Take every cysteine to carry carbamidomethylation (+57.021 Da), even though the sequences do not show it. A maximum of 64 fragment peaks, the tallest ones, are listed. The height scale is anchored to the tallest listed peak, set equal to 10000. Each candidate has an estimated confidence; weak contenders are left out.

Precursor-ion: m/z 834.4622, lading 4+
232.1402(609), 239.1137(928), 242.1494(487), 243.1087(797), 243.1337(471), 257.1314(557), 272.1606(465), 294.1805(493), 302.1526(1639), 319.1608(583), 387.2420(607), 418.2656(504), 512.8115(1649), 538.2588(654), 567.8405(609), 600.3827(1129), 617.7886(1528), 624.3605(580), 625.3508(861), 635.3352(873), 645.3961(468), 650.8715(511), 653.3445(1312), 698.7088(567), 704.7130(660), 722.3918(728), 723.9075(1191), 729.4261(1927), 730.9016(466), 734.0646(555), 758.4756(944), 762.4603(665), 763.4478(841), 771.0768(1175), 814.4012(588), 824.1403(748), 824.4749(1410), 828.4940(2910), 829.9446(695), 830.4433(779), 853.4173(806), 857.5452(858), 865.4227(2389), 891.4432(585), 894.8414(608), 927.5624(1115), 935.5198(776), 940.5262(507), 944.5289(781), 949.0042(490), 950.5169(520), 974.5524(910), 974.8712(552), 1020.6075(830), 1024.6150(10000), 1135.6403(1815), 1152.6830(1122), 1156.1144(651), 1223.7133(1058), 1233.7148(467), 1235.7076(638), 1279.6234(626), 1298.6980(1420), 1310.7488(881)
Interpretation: LGMITHPDIRLPLTELSHSAQPVVEQALIR, confident, 99%
Mods: none | Chemical formula: C148H248N42O43S | Monoisotopic mass: 3333.8231 Da | Mass error: -1.0 ppm | Intensity explained: 62% | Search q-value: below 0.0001 | Species: Aliivibrio salmonicida | Precursor neutral mass: 3333.820 Da
Annotated peaks: y5+ = 600.38; y6+ = 729.43; y7+ = 828.49; y8+ = 927.56; y9+ = 1024.62; y9++ = 512.81; y10+ = 1152.68; y11+ = 1223.71; y12+ = 1310.75; y15++ = 824.47; y22++ = 1235.71; y22+++ = 824.14; y24+++ = 894.84; y25+++ = 940.53; b3+ = 302.15; b6+ = 653.34; b8+ = 865.42; b17++ = 944.53; b19+++ = 704.71; b21++ = 1156.11; b21+++ = 771.08; y10-NH3+ = 1135.64; y10-H2O++ = 567.84; b6-H2O+ = 635.34; b17-H2O++ = 935.52; a6+ = 625.35; TH internal = 239.11; EL internal = 243.13

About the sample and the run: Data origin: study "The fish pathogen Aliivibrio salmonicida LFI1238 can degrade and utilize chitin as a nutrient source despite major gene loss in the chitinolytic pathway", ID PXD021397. Sample from Aliivibrio salmonicida LFI1238. The protease here was trypsin. The instrument was Q Exactive, and the fragmentation method was HCD.